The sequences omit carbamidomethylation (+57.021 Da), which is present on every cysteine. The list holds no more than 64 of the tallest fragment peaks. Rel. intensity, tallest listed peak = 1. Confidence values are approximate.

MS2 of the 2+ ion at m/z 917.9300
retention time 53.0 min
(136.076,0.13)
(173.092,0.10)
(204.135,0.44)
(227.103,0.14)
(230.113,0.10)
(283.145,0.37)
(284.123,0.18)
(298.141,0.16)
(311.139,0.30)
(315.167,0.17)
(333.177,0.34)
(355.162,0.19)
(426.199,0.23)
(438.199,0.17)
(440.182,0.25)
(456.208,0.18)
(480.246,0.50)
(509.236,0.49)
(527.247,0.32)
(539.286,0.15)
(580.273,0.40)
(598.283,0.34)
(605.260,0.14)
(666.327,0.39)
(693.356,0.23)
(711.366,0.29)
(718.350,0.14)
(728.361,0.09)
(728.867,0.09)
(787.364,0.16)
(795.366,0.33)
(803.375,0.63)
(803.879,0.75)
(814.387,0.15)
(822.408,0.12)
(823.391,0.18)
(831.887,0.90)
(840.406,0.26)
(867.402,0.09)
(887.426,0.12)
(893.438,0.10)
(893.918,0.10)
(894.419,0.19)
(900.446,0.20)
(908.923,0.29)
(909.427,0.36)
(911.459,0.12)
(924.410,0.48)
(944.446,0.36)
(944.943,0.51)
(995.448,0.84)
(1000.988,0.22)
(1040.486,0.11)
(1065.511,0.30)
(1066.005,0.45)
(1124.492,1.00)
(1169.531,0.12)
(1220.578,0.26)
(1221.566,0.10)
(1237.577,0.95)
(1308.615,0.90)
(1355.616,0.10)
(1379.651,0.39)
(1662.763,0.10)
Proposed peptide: TAGPEAALEAEEWFEGK (very high)
Chemical formula: C82H119N19O29; Bonds covered: 14 of 16; Observed mass: 1833.845 Da; Order not fixed by the main ion series: P4-E5, G16-K17
Assignments: [(173.09, "b2"), (204.14, "y2"), (227.10, "int PE"), (230.11, "b3"), (284.12, "int GPE"), (298.14, "int PEA"), (315.17, "y3-H2O"), (333.18, "y3"), (355.16, "int AGPE"), (438.20, "b5-H2O"), (456.21, "b5"), (480.25, "y4"), (509.24, "b6-H2O"), (527.25, "b6"), (580.27, "b7-H2O"), (598.28, "b7"), (666.33, "y5"), (693.36, "b8-H2O"), (711.37, "b8"), (795.37, "y6"), (803.38, "y14 2+"), (803.88, "y14 2+ M+1"), (822.41, "b9-H2O"), (831.89, "y15 2+"), (840.41, "b9"), (867.40, "y16 2+"), (893.44, "b10-H2O"), (908.92, "parent-H2O 2+"), (909.43, "parent-H2O 2+ M+1"), (911.46, "b10"), (924.41, "y7"), (995.45, "y8"), (1040.49, "b11"), (1124.49, "y9"), (1169.53, "b12"), (1237.58, "y10"), (1308.62, "y11"), (1355.62, "b13"), (1379.65, "y12"), (1662.76, "y15")]

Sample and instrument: Origin (species): Homo sapiens. Frag. method: HCD.